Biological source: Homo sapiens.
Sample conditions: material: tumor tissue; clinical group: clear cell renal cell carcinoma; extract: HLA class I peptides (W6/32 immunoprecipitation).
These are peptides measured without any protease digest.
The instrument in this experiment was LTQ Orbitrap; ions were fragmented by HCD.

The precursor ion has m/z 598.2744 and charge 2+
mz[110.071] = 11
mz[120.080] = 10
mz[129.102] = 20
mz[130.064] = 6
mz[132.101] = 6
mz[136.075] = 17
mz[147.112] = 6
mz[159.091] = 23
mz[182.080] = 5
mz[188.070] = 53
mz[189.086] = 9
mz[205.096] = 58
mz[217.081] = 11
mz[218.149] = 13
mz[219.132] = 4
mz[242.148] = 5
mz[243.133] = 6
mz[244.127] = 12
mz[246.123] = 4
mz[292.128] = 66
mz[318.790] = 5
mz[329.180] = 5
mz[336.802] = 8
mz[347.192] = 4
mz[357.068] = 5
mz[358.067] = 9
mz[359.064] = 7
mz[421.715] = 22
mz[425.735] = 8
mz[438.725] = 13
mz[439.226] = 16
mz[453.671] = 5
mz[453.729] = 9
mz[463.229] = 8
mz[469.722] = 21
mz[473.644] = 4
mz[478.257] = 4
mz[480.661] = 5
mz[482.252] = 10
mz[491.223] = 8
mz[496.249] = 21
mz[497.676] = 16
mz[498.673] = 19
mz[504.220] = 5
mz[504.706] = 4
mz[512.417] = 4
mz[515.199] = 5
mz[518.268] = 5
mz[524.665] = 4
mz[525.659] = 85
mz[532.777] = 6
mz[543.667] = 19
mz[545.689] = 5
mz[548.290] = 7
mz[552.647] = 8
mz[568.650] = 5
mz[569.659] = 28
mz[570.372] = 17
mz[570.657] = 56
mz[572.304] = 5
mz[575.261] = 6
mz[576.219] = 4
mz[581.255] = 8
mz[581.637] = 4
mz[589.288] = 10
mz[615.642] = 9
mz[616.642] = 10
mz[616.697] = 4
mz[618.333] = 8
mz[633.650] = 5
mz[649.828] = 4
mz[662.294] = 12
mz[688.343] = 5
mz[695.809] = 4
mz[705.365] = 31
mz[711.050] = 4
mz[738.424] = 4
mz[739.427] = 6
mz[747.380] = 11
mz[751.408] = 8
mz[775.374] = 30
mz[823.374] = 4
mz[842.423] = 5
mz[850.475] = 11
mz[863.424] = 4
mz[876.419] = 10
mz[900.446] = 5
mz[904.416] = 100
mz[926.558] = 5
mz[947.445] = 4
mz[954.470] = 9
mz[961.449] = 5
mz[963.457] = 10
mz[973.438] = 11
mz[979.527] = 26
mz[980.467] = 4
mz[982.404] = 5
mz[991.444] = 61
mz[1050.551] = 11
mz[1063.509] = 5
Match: SEMRASLESW
Assignment confidence: 99%
Formula: C50H78N14O18S; Monoisotopic mass: 1194.5339 Da; Error: +0.3 ppm; Explained intensity: 32%; Backbone bonds with an ion: 7 of 9; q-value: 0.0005; Protein: 2'-5'-oligoadenylate synthase 3 (OAS3, Q9Y6K5); Protein positions: 99-108; Observed mass: 1194.534 Da
Assignments: 205.096 -> y1, 292.128 -> y2, 217.081 -> b2, 504.220 -> b4, 575.261 -> b5, 662.294 -> b6, 775.374 -> b7, 904.416 -> b8, 991.444 -> b9, 961.449 -> y8-H2O, 973.438 -> b9-H2O, 189.086 -> a2, 747.380 -> a7, 876.419 -> a8, 963.457 -> a9, 159.091 -> imm(W)